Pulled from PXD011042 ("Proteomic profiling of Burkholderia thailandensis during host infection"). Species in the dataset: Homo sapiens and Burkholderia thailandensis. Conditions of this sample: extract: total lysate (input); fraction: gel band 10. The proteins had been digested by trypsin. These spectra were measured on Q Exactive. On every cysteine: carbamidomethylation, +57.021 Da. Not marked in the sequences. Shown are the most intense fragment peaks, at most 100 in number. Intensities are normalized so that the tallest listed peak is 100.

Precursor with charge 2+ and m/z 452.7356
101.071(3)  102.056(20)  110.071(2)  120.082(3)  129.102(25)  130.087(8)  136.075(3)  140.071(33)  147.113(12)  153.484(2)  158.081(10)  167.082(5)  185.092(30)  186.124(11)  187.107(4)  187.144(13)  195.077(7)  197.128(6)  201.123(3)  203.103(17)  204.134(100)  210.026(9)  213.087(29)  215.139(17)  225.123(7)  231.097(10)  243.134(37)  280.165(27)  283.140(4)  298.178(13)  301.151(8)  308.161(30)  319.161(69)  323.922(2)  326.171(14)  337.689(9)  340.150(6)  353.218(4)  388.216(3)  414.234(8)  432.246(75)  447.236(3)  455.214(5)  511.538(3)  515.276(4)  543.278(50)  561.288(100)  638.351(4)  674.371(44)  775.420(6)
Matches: {"ETIELDGK": "99%"}
Molecular formula: C38H65N9O16
Theoretical neutral mass: 903.4549 Da
Mass error: +1.9 ppm
Intensity explained: 77%
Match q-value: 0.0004
From protein: Large ribosomal subunit protein bL31B (rpmE2, Q2SWG5)
Position in protein: 33-40
Protein's organism: Burkholderia thailandensis
Measured neutral mass: 903.457 Da
Residues whose order the peaks leave open: none
Fragment matches: 102.056 = a(1)+, 129.102 = y(1)-H2O+, 130.087 = y(1)-NH3+, 147.113 = y(1)+, 186.124 = y(2)-H2O+, 187.107 = y(2)-NH3+, 187.144 = TI-CO internal, 197.128 = TI-H2O internal, 203.103 = a(2)+, 204.134 = y(2)+, 213.087 = b(2)-H2O+, 215.139 = TI internal, 225.123 = IE-H2O internal, 231.097 = b(2)+, 243.134 = IE internal, 301.151 = y(3)-H2O+, 319.161 = y(3)+, 326.171 = b(3)-H2O+, 337.689 = y(6)++, 388.216 = y(7)++, 414.234 = y(4)-H2O+, 432.246 = y(4)+, 455.214 = b(4)-H2O+, 543.278 = y(5)-H2O+, 561.288 = y(5)+, 674.371 = y(6)+, 775.420 = y(7)+